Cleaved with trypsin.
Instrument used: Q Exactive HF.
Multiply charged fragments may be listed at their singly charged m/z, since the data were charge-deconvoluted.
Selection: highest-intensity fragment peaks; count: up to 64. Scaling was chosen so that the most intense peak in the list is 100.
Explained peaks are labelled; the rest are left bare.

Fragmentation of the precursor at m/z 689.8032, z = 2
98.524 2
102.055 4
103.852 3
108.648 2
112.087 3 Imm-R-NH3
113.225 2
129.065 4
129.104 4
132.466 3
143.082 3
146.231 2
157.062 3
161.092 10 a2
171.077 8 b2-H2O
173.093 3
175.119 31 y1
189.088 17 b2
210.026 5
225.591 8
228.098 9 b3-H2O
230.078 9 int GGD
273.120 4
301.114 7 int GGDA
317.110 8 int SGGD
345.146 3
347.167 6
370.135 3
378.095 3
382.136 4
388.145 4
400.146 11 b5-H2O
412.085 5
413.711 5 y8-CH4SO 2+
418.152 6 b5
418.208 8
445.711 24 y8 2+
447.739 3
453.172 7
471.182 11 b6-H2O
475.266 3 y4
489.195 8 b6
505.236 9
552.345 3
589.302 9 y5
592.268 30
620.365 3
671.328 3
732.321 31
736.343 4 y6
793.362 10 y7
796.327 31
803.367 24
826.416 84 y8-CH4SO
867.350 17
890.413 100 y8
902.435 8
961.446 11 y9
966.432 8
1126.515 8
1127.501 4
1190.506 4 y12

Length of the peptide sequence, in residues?
14 residues in total.

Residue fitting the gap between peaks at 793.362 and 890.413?
The gap comes to 97.051. The residue that fits is proline (P), residue mass 97.053.

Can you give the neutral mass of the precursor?
Computed: 1377.592 Da. Method: (m/z − 1.00728) × 2.

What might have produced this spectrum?
TSGGDAPGM(ox)NSNVR
Confidence: almost certain
Alternative assignments: none found

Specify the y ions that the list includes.
y1, y4, y5, y6, y7, y8, y9 and y12.

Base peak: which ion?
The ion y8 accounts for m/z 890.413: the last 8 residues (PGMNSNVR), charge 1+.

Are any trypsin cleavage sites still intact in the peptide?
No missed cleavages.